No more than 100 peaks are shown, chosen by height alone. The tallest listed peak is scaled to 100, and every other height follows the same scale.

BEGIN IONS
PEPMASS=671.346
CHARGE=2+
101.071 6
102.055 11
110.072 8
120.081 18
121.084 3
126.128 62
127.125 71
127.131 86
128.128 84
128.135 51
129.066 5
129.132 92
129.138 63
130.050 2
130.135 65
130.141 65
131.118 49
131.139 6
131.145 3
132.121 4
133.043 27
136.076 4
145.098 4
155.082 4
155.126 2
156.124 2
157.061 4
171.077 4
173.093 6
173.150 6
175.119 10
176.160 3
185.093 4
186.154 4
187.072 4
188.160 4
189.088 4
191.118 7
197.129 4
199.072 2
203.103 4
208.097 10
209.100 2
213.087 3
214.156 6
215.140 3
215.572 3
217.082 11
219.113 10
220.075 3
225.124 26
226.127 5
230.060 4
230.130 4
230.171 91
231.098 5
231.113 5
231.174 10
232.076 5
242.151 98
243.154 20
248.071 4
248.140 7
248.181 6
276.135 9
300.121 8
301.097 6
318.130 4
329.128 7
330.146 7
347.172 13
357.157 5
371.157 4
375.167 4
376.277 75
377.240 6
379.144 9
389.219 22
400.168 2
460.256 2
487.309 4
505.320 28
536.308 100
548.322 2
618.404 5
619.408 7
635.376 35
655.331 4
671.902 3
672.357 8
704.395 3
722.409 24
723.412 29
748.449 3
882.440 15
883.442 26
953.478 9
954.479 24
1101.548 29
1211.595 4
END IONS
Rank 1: IQFAC[Carbamidomethyl]SVC[Carbamidomethyl]K[TMT6plex]
Certainty: 99%
Alternatives: -
Formula: C55[13C]4H97N14[15N]O16S2 | Species: Homo sapiens | Neutral mass: 1340.677 Da
Matched peaks:
* 101.07 = Q immonium
* 120.08 = F immonium
* 121.08 = F immonium isotope
* 126.13 = reporter ion
* 127.13 = reporter ion
* 127.13 = reporter ion
* 128.13 = reporter ion
* 128.14 = reporter ion
* 129.13 = reporter ion
* 129.14 = reporter ion
* 130.14 = reporter ion
* 130.14 = reporter ion
* 131.14 = reporter ion
* 131.15 = reporter ion
* 133.04 = C(cam) immonium
* 191.12 = internal FA-CO
* 214.16 = a2
* 219.11 = internal FA
* 220.08 = internal C[Carbamidomethyl]S-CO
* 225.12 = b2-NH3
* 226.13 = b2-NH3 isotope
* 230.06 = internal C[Carbamidomethyl]S-H2O
* 230.17 = intact tag
* 231.17 = intact tag isotope
* 232.08 = internal AC[Carbamidomethyl]
* 242.15 = b2
* 243.15 = b2 isotope
* 248.07 = internal C[Carbamidomethyl]S
* 248.14 = internal QF-CO
* 276.14 = internal QF
* 347.17 = internal QFA
* 376.28 = y1
* 379.14 = internal FAC[Carbamidomethyl]
* 389.22 = b3
* 460.26 = b4
* 536.31 = y2
* 635.38 = y3
* 704.40 = y4-H2O
* 722.41 = y4
* 882.44 = y5
* 953.48 = y6

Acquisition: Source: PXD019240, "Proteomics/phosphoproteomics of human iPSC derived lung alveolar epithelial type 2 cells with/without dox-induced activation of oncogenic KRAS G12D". This one is from Homo sapiens. Sample conditions: strain: iPSC line with NKX2-1 GFP and SFTPC tdTomato reporters; material: iPSC-derived alveolar epithelial type 2 cells; genotype: doxycycline-inducible KRAS G12D in AAVS1; extract: whole proteome; tmt mix: doxycycline vs vehicle. Protease for the digest: trypsin. Acquisition was done on Q Exactive HF-X. Peaks come from MaxQuant's processed lists, in which most multiply charged fragments are given as 1+.